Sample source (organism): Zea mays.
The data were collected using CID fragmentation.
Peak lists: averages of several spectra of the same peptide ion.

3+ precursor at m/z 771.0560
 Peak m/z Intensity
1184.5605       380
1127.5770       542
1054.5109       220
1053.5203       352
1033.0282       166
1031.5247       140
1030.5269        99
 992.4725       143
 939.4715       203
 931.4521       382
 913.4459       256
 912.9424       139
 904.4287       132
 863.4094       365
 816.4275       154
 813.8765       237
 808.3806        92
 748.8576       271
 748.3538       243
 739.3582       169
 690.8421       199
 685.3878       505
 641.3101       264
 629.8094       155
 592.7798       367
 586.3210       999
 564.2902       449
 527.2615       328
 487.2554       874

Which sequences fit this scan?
{"LRPQEDSLNMPVDMVVGTPGR": "99%"}

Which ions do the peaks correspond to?
487.2554 -> y5, 527.2615 -> b9(2+), 564.2902 -> y11(2+), 586.3210 -> y6, 592.7798 -> b10(2+), 629.8094 -> y12(2+), 641.3101 -> b11(2+), 685.3878 -> y7, 690.8421 -> b12(2+), 739.3582 -> b6, 748.3538 -> b13(2+), 748.8576 -> b13(2+) M+1, 808.3806 -> b7-H2O, 813.8765 -> b14(2+), 816.4275 -> y8, 863.4094 -> b15(2+), 904.4287 -> b16-NH3(2+), 912.9424 -> b16(2+), 913.4459 -> y9-H2O, 931.4521 -> y9, 939.4715 -> b8, 1030.5269 -> y10, 1053.5203 -> b9, 1054.5109 -> b9 M+1, 1127.5770 -> y11, 1184.5605 -> b10